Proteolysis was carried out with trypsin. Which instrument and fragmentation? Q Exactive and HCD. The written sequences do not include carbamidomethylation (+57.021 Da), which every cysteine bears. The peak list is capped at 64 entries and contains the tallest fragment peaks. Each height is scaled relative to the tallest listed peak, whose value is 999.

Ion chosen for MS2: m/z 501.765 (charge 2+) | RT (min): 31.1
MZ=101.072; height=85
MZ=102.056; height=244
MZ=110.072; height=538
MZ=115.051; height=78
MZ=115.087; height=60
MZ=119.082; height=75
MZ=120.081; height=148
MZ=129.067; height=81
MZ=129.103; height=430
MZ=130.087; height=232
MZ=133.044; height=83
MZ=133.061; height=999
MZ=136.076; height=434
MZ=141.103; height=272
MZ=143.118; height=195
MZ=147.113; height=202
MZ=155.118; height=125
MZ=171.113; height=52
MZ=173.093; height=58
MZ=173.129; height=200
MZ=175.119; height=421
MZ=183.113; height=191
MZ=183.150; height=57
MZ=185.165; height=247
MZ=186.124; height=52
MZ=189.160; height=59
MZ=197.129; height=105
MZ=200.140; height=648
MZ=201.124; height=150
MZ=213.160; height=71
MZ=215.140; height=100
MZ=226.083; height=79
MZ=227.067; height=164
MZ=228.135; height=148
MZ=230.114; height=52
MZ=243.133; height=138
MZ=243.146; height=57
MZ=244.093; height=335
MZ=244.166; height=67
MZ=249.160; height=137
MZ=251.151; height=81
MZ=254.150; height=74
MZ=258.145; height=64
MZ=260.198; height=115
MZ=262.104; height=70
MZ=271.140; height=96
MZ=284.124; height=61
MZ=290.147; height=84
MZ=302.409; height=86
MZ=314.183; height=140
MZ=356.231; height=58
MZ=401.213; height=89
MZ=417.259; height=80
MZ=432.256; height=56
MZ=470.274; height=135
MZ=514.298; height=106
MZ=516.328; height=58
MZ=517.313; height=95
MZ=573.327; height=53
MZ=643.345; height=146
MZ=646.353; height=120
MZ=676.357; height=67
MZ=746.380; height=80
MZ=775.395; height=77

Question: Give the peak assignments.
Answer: 133.061 [y1 +N] | 262.104 [y2 +E] | 775.395 [y6] | 228.135 [b2 +NL] | 470.274 [b3 +K[GG]] | 115.051 [y1-H2O] | 244.093 [y2-H2O] | 200.140 [a2] | 401.213 [internal-K[GG]AS] | 514.298 [internal-LK[GG]AS] | 102.056 [immonium E]

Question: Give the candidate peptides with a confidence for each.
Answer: NLK[GG]ASLEN
Conf.: 0.95
Next best: -

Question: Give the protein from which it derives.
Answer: Keratin, type I cytoskeletal 18 (KRT18, P05783), residues 315 to 322.